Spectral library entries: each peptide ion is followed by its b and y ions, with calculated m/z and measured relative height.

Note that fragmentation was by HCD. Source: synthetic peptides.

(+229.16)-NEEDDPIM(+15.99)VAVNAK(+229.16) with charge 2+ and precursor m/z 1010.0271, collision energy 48
  344.213   77 (b1)
  376.276   43 (y1)
  447.313   27 (y2)
  473.256   52 (b2)
  561.356   24 (y3)
  602.298   27 (b3)
  660.424   9 (y4)
  717.325   56 (b4)
  731.461   7 (y5)
  830.530   3 (y6)
  832.352   100 (b5)
  929.405   10 (b6)
  1042.489   6 (b7)

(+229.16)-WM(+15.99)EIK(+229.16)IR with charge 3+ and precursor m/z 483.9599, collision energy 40
  175.119   100 (y1)
  288.203   9 (y2)
  323.234   5 (y3++)
  379.776   38 (y4++)
  416.250   28 (b1)
  444.297   11 (y5++)
  563.285   8 (b2)
  581.838   8 (b5++)
  638.380   2 (b6++)
  645.461   3 (y3)
  692.328   9 (b3)
  758.545   3 (y4)
  805.412   2 (b4)
  887.588   5 (y5)

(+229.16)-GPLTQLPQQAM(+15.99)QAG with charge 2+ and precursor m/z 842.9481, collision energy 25
  275.135   8 (y3)
  287.192   2 (b1)
  422.170   11 (y4)
  493.208   4 (y5)
  497.328   6 (b3)
  598.376   5 (b4)
  621.266   3 (y6)
  726.435   21 (b5)
  839.519   100 (b6)
  846.377   26 (y8)
  936.572   2 (b7)
  959.461   4 (y9)
  1064.630   15 (b8)
  1192.689   17 (b9)
  1263.726   18 (b10)
  1410.761   7 (b11)

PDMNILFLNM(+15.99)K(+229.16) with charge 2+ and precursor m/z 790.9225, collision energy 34
  213.087   45 (b2)
  344.127   27 (b3)
  376.276   27 (y1)
  458.170   100 (b4)
  523.311   18 (y2)
  571.254   64 (b5)
  637.354   55 (y3)
  684.339   18 (b6)
  750.438   55 (y4)
  897.507   73 (y5)
  1010.591   55 (y6)

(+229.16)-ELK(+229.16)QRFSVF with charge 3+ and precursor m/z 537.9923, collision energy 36
  166.086   90 (y1)
  265.155   20 (y2)
  359.213   31 (b1)
  415.281   100 (b3++)
  472.297   18 (b2)
  479.310   69 (b4++)
  570.840   16 (y7++)
  627.382   65 (y8++)
  630.895   14 (b6++)
  674.411   31 (b7++)
  783.415   18 (y6)

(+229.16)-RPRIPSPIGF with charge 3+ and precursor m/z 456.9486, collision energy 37
  166.086   100 (y1)
  193.639   5 (b1++)
  223.108   43 (y2)
  320.216   12 (b3++)
  376.758   8 (b4++)
  386.271   11 (b1)
  425.285   9 (b5++)
  433.245   2 (y4)
  468.801   52 (b6++)
  483.324   2 (b2)
  517.327   32 (b7++)
  573.869   22 (b8++)
  602.380   23 (b9++)
  639.425   2 (b3)
  1033.647   3 (b7)

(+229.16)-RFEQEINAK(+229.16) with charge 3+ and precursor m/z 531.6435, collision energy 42
  193.639   13 (b1++)
  267.173   3 (b2++)
  331.695   28 (b3++)
  376.276   100 (y1)
  395.724   24 (b4++)
  447.313   52 (y2)
  460.245   78 (b5++)
  516.787   11 (b6++)
  561.356   78 (y3)
  573.809   23 (b7++)
  609.327   4 (b8++)
  662.382   21 (b3)
  674.440   15 (y4)
  790.441   9 (b4)
  803.482   4 (y5)
  919.484   21 (b5)
  1032.568   4 (b6)
  1060.584   4 (y7)
  1146.610   5 (b7)

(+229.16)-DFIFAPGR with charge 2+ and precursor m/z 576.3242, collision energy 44
  175.119   79 (y1)
  232.140   5 (y2)
  329.193   54 (y3)
  345.197   100 (b1)
  400.230   21 (y4)
  492.266   82 (b2)
  547.299   17 (y5)
  605.350   66 (b3)
  660.383   7 (y6)
  752.418   32 (b4)
  807.451   30 (y7)
  823.455   9 (b5)

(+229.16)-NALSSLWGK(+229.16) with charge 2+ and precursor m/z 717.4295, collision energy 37
  344.213   87 (b1)
  376.276   50 (y1)
  415.250   100 (b2)
  433.297   99 (y2)
  528.334   75 (b3)
  615.366   46 (b4)
  619.377   94 (y3)
  702.398   69 (b5)
  732.461   29 (y4)
  815.482   57 (b6)
  819.493   38 (y5)
  906.525   77 (y6)
  1001.562   27 (b7)
  1019.609   32 (y7)
  1058.583   12 (b8)
  1090.646   28 (y8)